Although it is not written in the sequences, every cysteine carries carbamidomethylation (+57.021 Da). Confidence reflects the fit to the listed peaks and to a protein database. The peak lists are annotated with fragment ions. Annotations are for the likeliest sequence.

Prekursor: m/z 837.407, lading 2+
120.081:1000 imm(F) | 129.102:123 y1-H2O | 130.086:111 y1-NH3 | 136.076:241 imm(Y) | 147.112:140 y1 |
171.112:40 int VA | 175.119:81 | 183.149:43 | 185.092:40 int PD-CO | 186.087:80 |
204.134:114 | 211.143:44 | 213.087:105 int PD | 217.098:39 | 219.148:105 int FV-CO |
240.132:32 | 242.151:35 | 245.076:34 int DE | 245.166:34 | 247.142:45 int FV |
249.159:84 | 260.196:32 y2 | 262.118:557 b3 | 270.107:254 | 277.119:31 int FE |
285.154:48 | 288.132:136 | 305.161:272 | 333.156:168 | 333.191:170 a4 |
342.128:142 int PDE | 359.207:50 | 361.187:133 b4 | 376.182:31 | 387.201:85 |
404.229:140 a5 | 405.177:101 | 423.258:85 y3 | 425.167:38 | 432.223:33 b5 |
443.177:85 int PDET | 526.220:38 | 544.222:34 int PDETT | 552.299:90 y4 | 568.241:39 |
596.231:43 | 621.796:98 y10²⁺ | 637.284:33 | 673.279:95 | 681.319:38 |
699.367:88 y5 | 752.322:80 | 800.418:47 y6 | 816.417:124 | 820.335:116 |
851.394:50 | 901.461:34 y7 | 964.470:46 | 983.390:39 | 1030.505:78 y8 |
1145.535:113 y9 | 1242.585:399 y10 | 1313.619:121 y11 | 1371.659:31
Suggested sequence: GGFVAPDETTFEYIK, near certain, 99%
PTMs: none | Formula: C78H112N16O25 | Calculated mass: 1672.7985 Da | Matched intensity: 64% | Bond coverage: 12 of 14 | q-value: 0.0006 | Measured neutral mass: 1672.799 Da

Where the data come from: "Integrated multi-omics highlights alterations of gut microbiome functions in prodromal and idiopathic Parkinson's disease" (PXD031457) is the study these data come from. Experimental condition: organism: human gut metagenome; material: feces. Enzymatic digestion was performed using trypsin. Acquisition instrument: Q Exactive HF.